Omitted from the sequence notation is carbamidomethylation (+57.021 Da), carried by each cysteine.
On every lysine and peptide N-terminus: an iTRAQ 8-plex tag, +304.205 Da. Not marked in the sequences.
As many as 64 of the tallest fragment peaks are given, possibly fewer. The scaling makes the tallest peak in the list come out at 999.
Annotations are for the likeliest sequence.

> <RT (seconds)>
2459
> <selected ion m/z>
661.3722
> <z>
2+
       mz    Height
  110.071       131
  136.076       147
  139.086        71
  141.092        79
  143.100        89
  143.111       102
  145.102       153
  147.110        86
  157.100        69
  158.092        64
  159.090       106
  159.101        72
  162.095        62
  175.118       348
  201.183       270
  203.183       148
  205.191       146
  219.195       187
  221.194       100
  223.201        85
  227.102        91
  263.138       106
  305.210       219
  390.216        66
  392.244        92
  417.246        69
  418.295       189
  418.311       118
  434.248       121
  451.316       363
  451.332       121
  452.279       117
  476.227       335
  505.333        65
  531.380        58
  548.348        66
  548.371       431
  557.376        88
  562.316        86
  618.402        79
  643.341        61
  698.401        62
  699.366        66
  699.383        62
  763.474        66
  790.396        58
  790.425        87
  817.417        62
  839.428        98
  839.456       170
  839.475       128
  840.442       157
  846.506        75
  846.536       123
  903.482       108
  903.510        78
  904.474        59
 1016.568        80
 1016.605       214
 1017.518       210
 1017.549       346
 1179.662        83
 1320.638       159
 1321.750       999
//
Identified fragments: y1 175.118, y3 476.227, b5 846.536, imm(W) 159.090, b1 392.244, b3 618.402, b2 505.333, y1-NH3 158.092, y6 817.417
Call: SLLLDWDR (prob. 90%)
Modifications: only the fixed ones
Molecular formula: C53[13C]7H96N15[15N]O17
Calculated monoisotopic mass: 1320.7345 Da
Bond coverage: 5 of 7
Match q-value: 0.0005
Source protein: DNA topoisomerase (TOP3B, A0ABI8A8X3)
Species: Felis catus
Precursor neutral mass: 1320.730 Da
Stretches of unproven order: L4-D5, W6-D7

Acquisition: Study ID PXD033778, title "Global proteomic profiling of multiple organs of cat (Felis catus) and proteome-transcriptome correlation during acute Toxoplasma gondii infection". Species: Felis catus. Sample conditions: time: 7 days post-infection. Digestion enzyme: trypsin. Instrument for these spectra: TripleTOF 5600.